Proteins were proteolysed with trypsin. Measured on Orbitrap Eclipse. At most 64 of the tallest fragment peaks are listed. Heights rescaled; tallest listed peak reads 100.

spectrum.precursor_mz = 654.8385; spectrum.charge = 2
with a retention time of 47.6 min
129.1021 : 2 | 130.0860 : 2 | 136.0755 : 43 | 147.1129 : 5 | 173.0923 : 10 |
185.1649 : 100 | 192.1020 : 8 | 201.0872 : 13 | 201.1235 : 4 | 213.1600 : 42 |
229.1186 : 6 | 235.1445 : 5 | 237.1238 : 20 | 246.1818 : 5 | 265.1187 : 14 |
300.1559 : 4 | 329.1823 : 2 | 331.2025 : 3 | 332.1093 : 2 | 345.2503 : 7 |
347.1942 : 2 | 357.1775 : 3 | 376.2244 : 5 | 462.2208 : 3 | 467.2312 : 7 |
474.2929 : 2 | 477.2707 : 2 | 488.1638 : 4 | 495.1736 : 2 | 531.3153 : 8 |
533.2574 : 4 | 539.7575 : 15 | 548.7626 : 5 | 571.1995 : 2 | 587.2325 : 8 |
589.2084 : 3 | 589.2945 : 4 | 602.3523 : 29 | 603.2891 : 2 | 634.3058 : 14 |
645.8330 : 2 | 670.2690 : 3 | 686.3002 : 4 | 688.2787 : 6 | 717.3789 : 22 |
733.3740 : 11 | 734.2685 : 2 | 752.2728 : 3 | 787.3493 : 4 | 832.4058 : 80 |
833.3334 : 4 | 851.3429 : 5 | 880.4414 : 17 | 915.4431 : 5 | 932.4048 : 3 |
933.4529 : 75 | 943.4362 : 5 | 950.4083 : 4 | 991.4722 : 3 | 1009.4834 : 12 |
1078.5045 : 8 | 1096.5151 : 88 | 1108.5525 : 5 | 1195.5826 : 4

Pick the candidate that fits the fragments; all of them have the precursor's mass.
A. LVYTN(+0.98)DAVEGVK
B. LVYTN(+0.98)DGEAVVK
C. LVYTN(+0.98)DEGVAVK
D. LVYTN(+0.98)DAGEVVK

(D)
Ion types: b and y; matched: 14 for A, 14 for B, 13 for C and 16 for D.

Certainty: 99%
Annotated peaks: y1-H2O at 129.1021, y1-NH3 at 130.0860, immonium Y at 136.0755, y1 at 147.1129, a2 at 185.1649, int(EV-CO) at 201.1235, b2 at 213.1600, int(EV) at 229.1186, int(YT-CO) at 237.1238, y2 at 246.1818, int(YT) at 265.1187, int(TN(+0.98)D) at 332.1093, y3 at 345.2503, int(AGEV) at 357.1775, b3 at 376.2244, y9^2 at 467.2312, y4 at 474.2929, b4 at 477.2707, int(YTN(+0.98)D) at 495.1736, y5 at 531.3153, y10-H2O^2 at 539.7575, y10^2 at 548.7626, y11-H2O^2 at 589.2945, y6 at 602.3523, precursor-H2O^2 at 645.8330, y7 at 717.3789, y8 at 832.4058, y9-H2O at 915.4431, y9 at 933.4529, y10-H2O at 1078.5045, y10 at 1096.5151, y11 at 1195.5826